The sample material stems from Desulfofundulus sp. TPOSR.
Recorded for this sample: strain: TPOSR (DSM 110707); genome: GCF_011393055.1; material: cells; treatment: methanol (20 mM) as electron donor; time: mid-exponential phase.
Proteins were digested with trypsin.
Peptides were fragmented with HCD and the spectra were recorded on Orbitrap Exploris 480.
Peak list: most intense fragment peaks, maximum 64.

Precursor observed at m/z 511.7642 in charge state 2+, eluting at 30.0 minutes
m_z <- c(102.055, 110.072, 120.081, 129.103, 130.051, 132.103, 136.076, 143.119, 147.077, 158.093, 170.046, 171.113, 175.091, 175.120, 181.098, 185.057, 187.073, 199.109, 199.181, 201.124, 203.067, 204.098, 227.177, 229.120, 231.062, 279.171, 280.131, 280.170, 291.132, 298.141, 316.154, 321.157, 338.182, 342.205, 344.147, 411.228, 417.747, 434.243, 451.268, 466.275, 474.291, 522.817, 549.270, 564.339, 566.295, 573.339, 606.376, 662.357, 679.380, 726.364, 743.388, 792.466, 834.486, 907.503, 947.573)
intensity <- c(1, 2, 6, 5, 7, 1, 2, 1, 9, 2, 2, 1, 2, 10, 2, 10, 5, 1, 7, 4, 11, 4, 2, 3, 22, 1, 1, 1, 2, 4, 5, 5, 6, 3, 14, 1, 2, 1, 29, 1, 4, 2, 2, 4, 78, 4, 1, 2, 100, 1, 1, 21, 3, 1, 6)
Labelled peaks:
mz,ion
175.120,y1
338.182,y2
451.268,y3
566.295,y4
679.380,y5
344.147,b3
158.093,y1-NH3
321.157,y2-NH3
434.243,y3-NH3
549.270,y4-NH3
662.357,y5-NH3
102.055,a1
316.154,a3
201.124,int(ID-CO)
229.120,int(ID)
342.205,int(IDI)
136.076,Y immonium
Proposed sequence: EDVIDIYR
Certainty: 99%
Modifications: none
Chemical formula: C45H71N11O16
Calculated mass: 1021.5080 Da
Mass error: +5.7 ppm
Explained intensity: 62%
Backbone bonds with an ion: 5 of 7
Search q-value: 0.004
Termini: one end was not made by the enzyme
Order taken from the database: E1-V3